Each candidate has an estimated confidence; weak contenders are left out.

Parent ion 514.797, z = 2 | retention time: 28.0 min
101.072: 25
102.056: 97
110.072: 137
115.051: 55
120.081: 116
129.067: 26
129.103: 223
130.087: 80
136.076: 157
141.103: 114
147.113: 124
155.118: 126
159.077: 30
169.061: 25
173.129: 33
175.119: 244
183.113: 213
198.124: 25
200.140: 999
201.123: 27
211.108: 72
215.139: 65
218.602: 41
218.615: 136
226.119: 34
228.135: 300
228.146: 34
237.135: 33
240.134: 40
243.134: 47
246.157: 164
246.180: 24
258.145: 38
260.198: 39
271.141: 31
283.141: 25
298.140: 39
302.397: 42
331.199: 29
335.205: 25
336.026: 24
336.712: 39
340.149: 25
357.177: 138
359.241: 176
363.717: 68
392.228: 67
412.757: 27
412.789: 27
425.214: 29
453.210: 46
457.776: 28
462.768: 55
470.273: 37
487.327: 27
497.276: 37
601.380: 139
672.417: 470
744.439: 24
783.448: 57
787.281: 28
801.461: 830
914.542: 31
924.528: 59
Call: NLEAK[+114.0429]IAR
Conf.: 99%
Calculated mass: 1027.5774 Da
Explained intensity: 59%
Backbone bonds with an ion: 7 of 7
Source protein: 2-amino-3-ketobutyrate coenzyme A ligase, mitochondrial (GCAT, O75600)
Protein positions: 114-121
Species: Homo sapiens
Measured neutral mass: 1027.579 Da
Interpreted peaks: 175.119 y1 | 246.157 y2 | 359.241 y3 | 601.380 y4 | 672.417 y5 | 336.712 y5(2+) | 801.461 y6 | 914.542 y7 | 457.776 y7(2+) | 228.135 b2 | 357.177 b3 | 228.146 y2-H2O | 211.108 b2-NH3 | 340.149 b3-NH3 | 200.140 a2 | 215.139 internal LE-CO | 243.134 internal LE | 102.056 Imm-E

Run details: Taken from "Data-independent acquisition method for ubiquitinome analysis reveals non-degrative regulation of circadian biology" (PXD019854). The analysed material came from Homo sapiens. Sample conditions: strain: U2OS; material: cells; treatment: MG132 (proteasome inhibitor); dose: 10 µM; time: 4 h; medium: DMEM with 10% fetal bovine serum; extract: diGly (K-ε-GG) antibody enrichment; fraction: pool P1. Cleavage enzyme: trypsin. Spectra were acquired by HCD fragmentation; the instrument was Q Exactive.